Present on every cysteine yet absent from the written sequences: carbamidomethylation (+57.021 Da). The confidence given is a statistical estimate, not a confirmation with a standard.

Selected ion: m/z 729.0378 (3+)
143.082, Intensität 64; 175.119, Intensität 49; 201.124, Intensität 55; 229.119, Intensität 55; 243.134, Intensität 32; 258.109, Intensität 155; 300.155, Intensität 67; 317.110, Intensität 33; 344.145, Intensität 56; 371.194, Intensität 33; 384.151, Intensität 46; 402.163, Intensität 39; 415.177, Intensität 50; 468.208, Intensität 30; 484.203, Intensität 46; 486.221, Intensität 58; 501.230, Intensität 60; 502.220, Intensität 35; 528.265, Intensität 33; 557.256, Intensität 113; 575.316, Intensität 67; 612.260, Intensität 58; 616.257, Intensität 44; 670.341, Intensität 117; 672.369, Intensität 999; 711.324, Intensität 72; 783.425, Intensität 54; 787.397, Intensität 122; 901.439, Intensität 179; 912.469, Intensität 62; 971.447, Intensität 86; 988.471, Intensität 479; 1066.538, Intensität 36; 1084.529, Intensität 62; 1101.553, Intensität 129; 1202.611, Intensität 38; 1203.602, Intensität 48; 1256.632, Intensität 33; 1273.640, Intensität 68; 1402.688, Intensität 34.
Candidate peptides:
#1 AADLDAILEATLSNDPSALER (0.99)
Molecular formula: C92H153N25O36
Precursor error: +0.3 ppm
Matched intensity: 85%
Backbone bonds with an ion: 16 of 20
From protein: Protein transport protein Sec31A isoform X1 (LOC113497802, A0A7E5VYH3)
Taxon: Trichoplusia ni
Measured neutral mass: 2184.092 Da
Residues whose order the peaks leave open: S17-E20
What each peak is:
- b2, 143.082
- y1, 175.119
- int. LS, 201.124
- int. DL, 229.119
- int. LE, 243.134
- b3, 258.109
- int. ADL, 300.155
- int. SND, 317.110
- int. DLD, 344.145
- b4, 371.194
- b5-H2O, 468.208
- b5, 486.221
- b6, 557.256
- y5, 575.316
- b7, 670.341
- y6, 672.369
- b8, 783.425
- y7, 787.397
- y8, 901.439
- b9, 912.469
- y9-NH3, 971.447
- y9, 988.471
- b11-H2O, 1066.538
- y10-NH3, 1084.529
- y10, 1101.553
- y11, 1202.611
- y12, 1273.640
- y13, 1402.688

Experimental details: The study covers Spodoptera frugiperda and Trichoplusia ni. The sample: strain: High Five; material: cells; extract: tryptic peptides, high pH reversed-phase prefractionated; method: MaxQuant Andromeda peak list, HCD FTMS. Digestion was done with trypsin. Where isotope peaks gave a fragment's charge, it was converted to its singly charged m/z.